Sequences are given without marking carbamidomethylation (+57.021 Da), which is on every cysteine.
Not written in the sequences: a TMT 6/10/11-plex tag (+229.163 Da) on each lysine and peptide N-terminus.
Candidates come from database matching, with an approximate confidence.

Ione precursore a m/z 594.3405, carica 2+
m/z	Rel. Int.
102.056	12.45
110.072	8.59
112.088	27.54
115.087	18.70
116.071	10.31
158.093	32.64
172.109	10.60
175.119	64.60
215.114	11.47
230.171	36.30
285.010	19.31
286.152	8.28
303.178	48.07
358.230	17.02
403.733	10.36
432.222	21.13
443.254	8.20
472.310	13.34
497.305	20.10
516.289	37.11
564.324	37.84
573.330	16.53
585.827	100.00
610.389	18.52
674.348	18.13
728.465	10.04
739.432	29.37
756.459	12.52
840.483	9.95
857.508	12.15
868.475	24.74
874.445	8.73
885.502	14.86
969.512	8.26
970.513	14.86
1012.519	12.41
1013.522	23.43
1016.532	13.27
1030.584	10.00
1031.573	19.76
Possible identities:
* QRLEEAGR	near certain, 99%
Modifications: only the fixed ones
Formula: C46[13C]4H87N16[15N]O16
Theoretical neutral mass: 1186.6621 Da
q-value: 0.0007
Protein match: ADP-ribosylhydrolase ARH1 (Adprh, P54923)
Residues: 340-347
Observed mass: 1186.666 Da
Assignments: y1 = 175.12 | y3 = 303.18 | y4 = 432.22 | y6 = 674.35 | b1 = 358.23 | b4 = 756.46 | b5 = 885.50 | b5^2 = 443.25 | y1-17 = 158.09 | y2-17 = 215.11 | y3-17 = 286.15 | b2-17 = 497.31 | b3-17 = 610.39 | b4-17 = 739.43 | b5-17 = 868.48 | a4 = 728.47 | a5 = 857.51 | parent-17^2 = 585.83 | immonium E = 102.06 | immonium R-17 = 112.09 | tag ion = 230.17

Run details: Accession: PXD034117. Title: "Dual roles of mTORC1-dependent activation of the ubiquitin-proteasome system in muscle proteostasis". The sample analysed here came from Mus musculus. The proteins had been digested by trypsin. These spectra were measured on Q Exactive HF.